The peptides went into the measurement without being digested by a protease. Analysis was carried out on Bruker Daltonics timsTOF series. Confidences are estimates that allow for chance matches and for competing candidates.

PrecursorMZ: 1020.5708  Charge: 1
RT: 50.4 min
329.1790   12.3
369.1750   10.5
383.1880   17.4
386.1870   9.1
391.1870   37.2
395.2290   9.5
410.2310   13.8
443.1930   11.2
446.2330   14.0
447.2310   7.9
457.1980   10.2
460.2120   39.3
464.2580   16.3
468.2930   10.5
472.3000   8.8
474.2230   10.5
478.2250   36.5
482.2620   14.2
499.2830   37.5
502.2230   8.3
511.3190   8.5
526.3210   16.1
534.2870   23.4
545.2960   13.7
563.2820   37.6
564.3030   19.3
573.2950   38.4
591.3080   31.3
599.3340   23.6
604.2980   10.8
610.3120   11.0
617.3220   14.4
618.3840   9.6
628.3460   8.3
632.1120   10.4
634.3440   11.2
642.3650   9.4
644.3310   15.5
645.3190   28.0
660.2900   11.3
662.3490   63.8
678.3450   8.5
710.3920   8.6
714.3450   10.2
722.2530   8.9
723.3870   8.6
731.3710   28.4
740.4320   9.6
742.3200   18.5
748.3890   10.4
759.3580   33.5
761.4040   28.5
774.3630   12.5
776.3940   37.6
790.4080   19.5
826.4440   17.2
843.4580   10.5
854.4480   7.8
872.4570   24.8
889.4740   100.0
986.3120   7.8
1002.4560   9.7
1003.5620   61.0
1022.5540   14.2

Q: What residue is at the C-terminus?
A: L/I = leucine or isoleucine.

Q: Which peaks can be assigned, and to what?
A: b3+ +VYQ = 391.1870, b4+ +S = 478.2250, b5+ +L = 591.3080, b6+ +A = 662.3490, b7+ +N = 776.3940, b8+ +L = 889.4740, y5-NH3+ = 526.3210, y7-H2O+ = 740.4320, b4-H2O+ = 460.2120, b5-H2O+ = 573.2950, b6-H2O+ = 644.3310, b6-NH3+ = 645.3190, b7-NH3+ = 759.3580, b8-NH3+ = 872.4570, a6+ = 634.3440, a7+ = 748.3890, internal QSL = 329.1790

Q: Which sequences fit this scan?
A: VYQSLANLI, confident

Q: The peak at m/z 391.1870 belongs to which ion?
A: m/z 391.1870 is assigned as b3+, that is, the first 3 residues (VYQ), charge 1+.

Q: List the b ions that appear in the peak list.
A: b3, b4, b5, b6, b7 and b8.

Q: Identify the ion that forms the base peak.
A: Peak m/z 889.4740 -> b8+: the first 8 residues (VYQSLANL), charge 1+.